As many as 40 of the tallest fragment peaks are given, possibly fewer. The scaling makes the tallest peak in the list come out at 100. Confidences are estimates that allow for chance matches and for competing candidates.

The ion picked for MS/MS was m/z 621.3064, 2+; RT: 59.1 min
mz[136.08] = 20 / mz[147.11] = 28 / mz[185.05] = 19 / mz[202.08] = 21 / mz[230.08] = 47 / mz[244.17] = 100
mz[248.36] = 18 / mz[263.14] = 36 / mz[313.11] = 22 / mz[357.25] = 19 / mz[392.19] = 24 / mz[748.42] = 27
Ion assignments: 147.11 -> y1, 244.17 -> y2, 357.25 -> y3, 748.42 -> y6, 230.08 -> b2, 313.11 -> b3-H2O, 202.08 -> a2, 263.14 -> YV internal, 392.19 -> VYE internal, 136.08 -> Imm-Y
First choice: DNTYVYELPK
Match confidence: 99%
Chemical formula: C57H84N12O19
Theoretical neutral mass: 1240.5976 Da
Intensity explained: 90%
Bond coverage: 5 of 9
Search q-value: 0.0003
Measured neutral mass: 1240.598 Da
Order taken from the database: D1-N2, T3-Y4, V5-E7

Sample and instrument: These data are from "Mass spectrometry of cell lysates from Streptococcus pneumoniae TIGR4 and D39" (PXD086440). The study's record names Streptococcus pneumoniae TIGR4 and Streptococcus pneumoniae D39. Filtered lysates separated on Superdex 75 SEC; fractions 4-5 concentrated (10 kDa cutoff), run on 12% SDS-PAGE, Coomassie-stained bands excised and trypsin-digested; LC-MS/MS on Q Exactive HF. The sample: strain: D39; genotype: wild type; material: cell lysate; extract: size-exclusion fractions 4-5, >10 kDa, SDS-PAGE band. The proteins were cleaved with trypsin. The instrument in this experiment was Q Exactive HF; ions were fragmented by HCD.